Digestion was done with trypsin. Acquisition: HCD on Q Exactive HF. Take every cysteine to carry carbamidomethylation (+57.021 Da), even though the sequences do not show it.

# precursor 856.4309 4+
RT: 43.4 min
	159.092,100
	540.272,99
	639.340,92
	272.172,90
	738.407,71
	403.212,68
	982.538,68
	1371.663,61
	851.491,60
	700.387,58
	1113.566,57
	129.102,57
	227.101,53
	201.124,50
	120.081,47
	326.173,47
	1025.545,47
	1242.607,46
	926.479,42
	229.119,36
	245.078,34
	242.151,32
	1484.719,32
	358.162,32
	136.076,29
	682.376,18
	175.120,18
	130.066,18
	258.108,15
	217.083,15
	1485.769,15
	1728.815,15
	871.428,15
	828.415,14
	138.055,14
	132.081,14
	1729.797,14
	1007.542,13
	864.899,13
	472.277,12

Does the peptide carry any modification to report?
No.

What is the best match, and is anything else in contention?
VEKELTPEVLQEWLDELEEMMLVVHMPR - 99%

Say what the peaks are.
- 159.09: W immonium
- 175.12: y1
- 201.12: a2
- 217.08: int DE-CO
- 227.10: int PE
- 229.12: b2
- 242.15: int LQ
- 245.08: int DE
- 258.11: int QE
- 272.17: y2
- 326.17: int PEV
- 358.16: int LDE
- 403.21: y3
- 472.28: int KELT
- 540.27: y4
- 639.34: y5
- 682.38: b6-H2O
- 700.39: b6
- 738.41: y6
- 851.49: y7
- 864.90: y14²⁺
- 926.48: b8
- 982.54: y8
- 1007.54: b9-H2O
- 1025.55: b9
- 1113.57: y9
- 1242.61: y10
- 1371.66: y11
- 1484.72: y12
- 1728.82: y14

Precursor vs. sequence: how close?
Expected m/z 856.4316; deviation -0.8 ppm.